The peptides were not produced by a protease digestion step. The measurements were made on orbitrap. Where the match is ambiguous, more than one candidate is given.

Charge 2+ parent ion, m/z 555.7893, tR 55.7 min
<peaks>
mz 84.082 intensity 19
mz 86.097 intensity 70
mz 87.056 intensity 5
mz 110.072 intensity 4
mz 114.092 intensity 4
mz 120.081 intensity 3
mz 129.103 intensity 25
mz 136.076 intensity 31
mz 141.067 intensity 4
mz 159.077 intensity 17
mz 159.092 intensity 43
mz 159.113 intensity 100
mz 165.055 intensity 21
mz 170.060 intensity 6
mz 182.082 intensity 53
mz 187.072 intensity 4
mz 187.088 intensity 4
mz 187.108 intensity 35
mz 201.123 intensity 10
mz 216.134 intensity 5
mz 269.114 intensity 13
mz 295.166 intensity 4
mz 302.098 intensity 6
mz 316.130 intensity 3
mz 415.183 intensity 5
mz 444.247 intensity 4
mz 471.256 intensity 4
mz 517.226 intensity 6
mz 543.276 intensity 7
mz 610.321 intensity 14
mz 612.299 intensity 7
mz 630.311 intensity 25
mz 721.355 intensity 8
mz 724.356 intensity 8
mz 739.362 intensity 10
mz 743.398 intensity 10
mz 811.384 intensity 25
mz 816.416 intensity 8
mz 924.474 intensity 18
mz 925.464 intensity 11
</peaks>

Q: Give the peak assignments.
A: 182.082 is y1 +Y | 295.166 is y2 +L | 724.356 is y6 | 811.384 is y7 +S | 924.474 is y8 +I | 187.108 is b2 +SV | 816.416 is b8 | 159.113 is a2 | 159.077 is int(GE-CO) | 187.072 is int(GE) | 201.123 is int(IS) | 216.134 is int(SK) | 302.098 is int(DGE) | 415.183 is int(DGEL) | 444.247 is int(ISKD) | 84.082 is immonium K-NH3 | 86.097 is immonium L/I | 136.076 is immonium Y

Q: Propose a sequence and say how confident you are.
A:
  SVISKDGELY, 0.99